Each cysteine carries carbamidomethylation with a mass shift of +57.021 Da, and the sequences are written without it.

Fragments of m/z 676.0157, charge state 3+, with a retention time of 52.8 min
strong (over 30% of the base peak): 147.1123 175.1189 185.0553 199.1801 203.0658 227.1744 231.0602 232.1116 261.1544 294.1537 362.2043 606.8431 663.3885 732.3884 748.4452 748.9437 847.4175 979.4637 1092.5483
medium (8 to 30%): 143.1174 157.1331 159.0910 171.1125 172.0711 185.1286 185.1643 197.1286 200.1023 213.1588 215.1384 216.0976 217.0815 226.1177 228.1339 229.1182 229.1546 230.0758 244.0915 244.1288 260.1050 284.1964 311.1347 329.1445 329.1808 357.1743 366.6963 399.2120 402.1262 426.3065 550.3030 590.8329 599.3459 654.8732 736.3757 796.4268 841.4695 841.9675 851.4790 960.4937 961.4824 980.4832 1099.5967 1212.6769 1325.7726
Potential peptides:
1) DDNGEGIILFRPSHLTNK, 0.99
PTMs: none; Calculated monoisotopic mass: 2025.0280 Da; Measured neutral mass: 2025.025 Da; Residues whose order the peaks leave open: G6-I7, F10-R11, P12-L15
Assignments: {"147.1123": "y1", "261.1544": "y2", "362.2043": "y3", "796.4268": "y7", "1099.5967": "y9", "550.3030": "y9++", "1212.6769": "y10", "606.8431": "y10++", "1325.7726": "y11", "663.3885": "y11++", "748.4452": "y13++", "841.4695": "y15++", "231.0602": "b2", "402.1262": "b4", "244.1288": "y2-NH3", "654.8732": "y11-NH3++", "203.0658": "a2", "244.0915": "internal GEG", "284.1964": "internal GII", "329.1808": "internal LTN", "357.1743": "internal GEGI", "748.9437": "y13++ 13C", "841.9675": "y15++ 13C"}

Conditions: Organism: Homo sapiens. Sample details: clinical group: rheumatoid arthritis; material: CD14+ monocytes; treatment: tocilizumab; time: 4 months; method: LC-MS/MS Q Exactive. Which fragmentation method? HCD.